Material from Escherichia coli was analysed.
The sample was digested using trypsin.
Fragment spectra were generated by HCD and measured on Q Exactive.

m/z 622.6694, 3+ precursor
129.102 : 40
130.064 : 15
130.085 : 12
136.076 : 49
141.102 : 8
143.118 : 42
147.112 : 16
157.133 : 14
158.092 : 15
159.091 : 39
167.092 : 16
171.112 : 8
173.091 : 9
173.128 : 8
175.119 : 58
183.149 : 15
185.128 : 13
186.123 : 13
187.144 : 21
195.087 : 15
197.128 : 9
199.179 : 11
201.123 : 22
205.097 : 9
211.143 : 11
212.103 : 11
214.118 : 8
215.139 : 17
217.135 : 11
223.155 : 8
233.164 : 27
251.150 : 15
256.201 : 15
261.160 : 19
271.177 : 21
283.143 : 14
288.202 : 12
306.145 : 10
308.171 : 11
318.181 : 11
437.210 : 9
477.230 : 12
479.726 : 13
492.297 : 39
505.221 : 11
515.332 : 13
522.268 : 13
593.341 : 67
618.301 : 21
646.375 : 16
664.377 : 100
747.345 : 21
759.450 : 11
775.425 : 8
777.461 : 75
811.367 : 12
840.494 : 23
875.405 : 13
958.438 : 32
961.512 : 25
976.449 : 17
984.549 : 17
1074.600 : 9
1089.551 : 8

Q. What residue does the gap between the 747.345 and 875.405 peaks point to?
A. The gap equals 128.060 and corresponds to glutamine (Q), which has a residue mass of 128.059.

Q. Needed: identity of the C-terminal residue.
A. That is arginine (R).

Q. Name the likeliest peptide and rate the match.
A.
  FYGHLEQTLLATGFIR	firm, 99%

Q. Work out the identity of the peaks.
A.
- 664.377: y6
- 777.461: y7
- 593.341: y5
- 175.119: y1
- 136.076: immonium Y
- 492.297: y4
- 958.438: b8-H2O
- 233.164: internal FI-CO
- 271.177: y2-NH3
- 187.144: internal TL-CO
- 618.301: b5
- 747.345: b6
- 261.160: internal FI
- 215.139: internal TL
- 976.449: b8
- 167.092: internal GH-CO
- 646.375: y6-H2O
- 158.092: y1-NH3
- 195.087: internal GH
- 251.150: internal HL
- 283.143: a2
- 157.133: internal LA-CO
- 875.405: b7
- 185.128: internal LA
- 479.726: b8-H2O 2+
- 288.202: y2
- 308.171: internal GHL
- 318.181: internal GFI
- 505.221: b4
- 759.450: y7-H2O
- 306.145: internal TGF
- 173.091: internal AT
- 205.097: internal GF
- 197.128: internal TL-H2O
- 223.155: internal HL-CO

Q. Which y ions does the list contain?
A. y1, y2, y4, y5, y6 and y7.

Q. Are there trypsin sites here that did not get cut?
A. None.